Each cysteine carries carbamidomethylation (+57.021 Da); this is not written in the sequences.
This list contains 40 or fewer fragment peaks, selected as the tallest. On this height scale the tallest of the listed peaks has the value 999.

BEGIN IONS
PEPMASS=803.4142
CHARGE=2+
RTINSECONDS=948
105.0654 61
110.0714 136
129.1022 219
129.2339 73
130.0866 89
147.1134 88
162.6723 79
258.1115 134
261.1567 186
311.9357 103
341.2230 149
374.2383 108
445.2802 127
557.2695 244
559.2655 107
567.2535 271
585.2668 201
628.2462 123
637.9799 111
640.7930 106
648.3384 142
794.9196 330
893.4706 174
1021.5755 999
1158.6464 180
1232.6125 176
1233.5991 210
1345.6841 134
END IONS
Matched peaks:
147.1134  y1+ +K
261.1567  y2+ +N
374.2383  y3+ +L
1021.5755  y10+
1158.6464  y11+ +H
585.2668  b6+
1232.6125  b13+
1345.6841  b14+ +L
129.1022  y1-H2O+
130.0866  y1-NH3+
258.1115  b3-H2O+
567.2535  b6-H2O+
557.2695  a6+
794.9196  parent-NH3++
110.0714  H immonium
Candidates, best first:
- SSTATHPPGPAVQ[Deamidated]LNK, probability 0.80

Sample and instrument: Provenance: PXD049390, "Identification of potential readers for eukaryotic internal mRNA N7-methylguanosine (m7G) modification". Species of origin: Homo sapiens. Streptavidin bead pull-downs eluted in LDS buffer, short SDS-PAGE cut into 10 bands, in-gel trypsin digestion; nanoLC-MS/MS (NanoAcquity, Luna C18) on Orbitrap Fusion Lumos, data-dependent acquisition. Sample details: strain: HepG2; material: cell lysate; extract: biotinylated RNA probe streptavidin pull-down; fraction: gel band 03. Protein digestion was performed with trypsin. Acquired on Orbitrap Fusion Lumos.